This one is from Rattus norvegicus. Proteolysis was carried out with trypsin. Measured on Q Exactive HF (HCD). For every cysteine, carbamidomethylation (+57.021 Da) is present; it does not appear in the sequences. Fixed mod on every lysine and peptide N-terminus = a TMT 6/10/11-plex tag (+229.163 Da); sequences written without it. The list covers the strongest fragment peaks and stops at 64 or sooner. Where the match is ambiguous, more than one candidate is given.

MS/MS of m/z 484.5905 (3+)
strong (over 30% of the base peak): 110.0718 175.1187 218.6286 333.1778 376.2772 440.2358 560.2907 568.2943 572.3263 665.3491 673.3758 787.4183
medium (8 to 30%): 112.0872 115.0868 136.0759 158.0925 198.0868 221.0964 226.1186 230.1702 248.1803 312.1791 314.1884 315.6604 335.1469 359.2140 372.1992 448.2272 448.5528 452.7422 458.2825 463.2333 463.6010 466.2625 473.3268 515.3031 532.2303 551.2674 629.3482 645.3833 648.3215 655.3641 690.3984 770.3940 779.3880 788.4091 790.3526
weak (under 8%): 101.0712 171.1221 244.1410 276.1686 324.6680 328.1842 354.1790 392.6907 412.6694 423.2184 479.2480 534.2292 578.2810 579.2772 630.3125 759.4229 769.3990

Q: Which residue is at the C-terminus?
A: Arginine (R).

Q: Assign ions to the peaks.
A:
m/z 101.07: immonium Q
m/z 110.07: immonium H
m/z 112.09: immonium R-NH3
m/z 158.09: y1-NH3
m/z 175.12: y1
m/z 226.12: int(PQ)
m/z 230.17: tag ion
m/z 312.18: y2
m/z 324.67: y5-NH3²⁺
m/z 333.18: y5²⁺
m/z 354.18: int(PQQ)
m/z 359.21: b1
m/z 440.24: y3
m/z 458.28: b2
m/z 515.30: b3
m/z 551.27: y4-NH3
m/z 568.29: y4
m/z 572.33: b4
m/z 630.31: b10-H2O²⁺
m/z 648.32: y5-NH3
m/z 655.36: b5-H2O
m/z 665.35: y5
m/z 673.38: b5
m/z 759.42: a6
m/z 769.40: b6-H2O
m/z 770.39: b6-NH3
m/z 779.39: y6
m/z 787.42: b6

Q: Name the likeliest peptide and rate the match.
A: EVGGTNPQQHR
Conf.: confident, 99%
Other contenders: none found